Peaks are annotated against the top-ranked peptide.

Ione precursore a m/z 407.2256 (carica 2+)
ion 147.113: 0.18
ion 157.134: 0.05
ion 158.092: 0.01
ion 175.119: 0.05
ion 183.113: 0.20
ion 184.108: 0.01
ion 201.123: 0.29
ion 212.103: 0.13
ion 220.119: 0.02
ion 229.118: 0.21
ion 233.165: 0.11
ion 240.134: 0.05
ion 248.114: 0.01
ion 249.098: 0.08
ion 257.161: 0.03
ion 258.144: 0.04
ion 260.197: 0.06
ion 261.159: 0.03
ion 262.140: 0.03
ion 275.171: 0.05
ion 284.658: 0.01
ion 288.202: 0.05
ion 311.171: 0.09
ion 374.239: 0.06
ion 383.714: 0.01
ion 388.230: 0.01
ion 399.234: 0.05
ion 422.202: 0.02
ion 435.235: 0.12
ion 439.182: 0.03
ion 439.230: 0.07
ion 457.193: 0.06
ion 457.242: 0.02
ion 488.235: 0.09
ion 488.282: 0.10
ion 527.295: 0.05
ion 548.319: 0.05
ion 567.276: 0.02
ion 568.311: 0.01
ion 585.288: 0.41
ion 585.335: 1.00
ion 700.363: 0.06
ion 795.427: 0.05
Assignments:
y1 +K 147.113
y2 +Q 275.171
y3 +V 374.239
y4 +N 488.282
y5 +P 585.335
y6 +D 700.363
b2 +LD 229.118
y2-H2O 257.161
y2-NH3 258.144
y5-NH3 568.311
y5-NH3++ 284.658
b4-H2O 422.202
a2 201.123
internal PN-CO 184.108
internal PN 212.103
internal PNV 311.171
internal PNVQ 439.230
Shortlist:
1. LDPNVQK [secure, 99%]
Formula: C35H60N10O12
Error: -3.2 ppm
Bonds covered: 6 of 6
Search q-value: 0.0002
Taxon: Mus musculus
Measured neutral mass: 812.437 Da

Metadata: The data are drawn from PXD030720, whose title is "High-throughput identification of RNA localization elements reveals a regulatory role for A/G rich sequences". The sample originates from Mus musculus. Recorded for this sample: material: RNA pull-down eluate from differentiated neuronal cell lysate; extract: desthiobiotinylated RNA affinity purification. The sample was digested using trypsin. MS/MS acquired on Q Exactive HF. The software merged each recognised isotope cluster into one peak at charge 1.